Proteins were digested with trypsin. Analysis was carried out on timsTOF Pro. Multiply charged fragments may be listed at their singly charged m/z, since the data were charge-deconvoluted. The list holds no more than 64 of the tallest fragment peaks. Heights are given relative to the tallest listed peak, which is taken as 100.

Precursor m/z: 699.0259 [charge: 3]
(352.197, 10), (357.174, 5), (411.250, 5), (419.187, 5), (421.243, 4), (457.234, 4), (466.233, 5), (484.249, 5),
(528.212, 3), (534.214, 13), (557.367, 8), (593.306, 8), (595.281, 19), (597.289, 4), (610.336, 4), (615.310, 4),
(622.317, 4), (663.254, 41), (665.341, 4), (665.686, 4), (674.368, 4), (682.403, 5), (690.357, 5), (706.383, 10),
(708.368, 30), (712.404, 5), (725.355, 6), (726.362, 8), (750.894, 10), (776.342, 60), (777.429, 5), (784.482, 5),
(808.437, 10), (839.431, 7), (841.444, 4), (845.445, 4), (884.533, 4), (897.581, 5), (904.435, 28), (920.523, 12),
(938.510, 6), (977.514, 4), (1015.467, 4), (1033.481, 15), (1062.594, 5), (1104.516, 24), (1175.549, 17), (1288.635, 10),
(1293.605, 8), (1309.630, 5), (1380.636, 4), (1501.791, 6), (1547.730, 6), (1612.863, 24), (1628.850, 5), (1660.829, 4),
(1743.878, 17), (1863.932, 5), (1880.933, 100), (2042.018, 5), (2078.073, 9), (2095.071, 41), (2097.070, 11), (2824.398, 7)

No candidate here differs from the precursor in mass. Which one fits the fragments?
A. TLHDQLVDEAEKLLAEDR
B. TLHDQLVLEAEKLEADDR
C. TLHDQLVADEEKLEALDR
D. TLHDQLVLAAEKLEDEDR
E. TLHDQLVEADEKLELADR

Which one? D, TLHDQLVLAAEKLEDEDR. Count the b and y ions that match: 10 for A, 10 for B, 9 for C, 18 for D and 9 for E.

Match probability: 99%
Annotated peaks: b3 352.197; internal-DQL 357.174; y3 419.187; y4 534.214; b5 595.281; y5 663.254; y17^3 665.341; b6-18 690.357; b6 708.368; y13^2 750.894; y6 776.342; y7 904.435; b8 920.523; y8-18 1015.467; y8 1033.481; b10 1062.594; y9 1104.516; y10 1175.549; y11 1288.635; y14 1628.850; y15 1743.878; y16 1880.933; parent 2095.071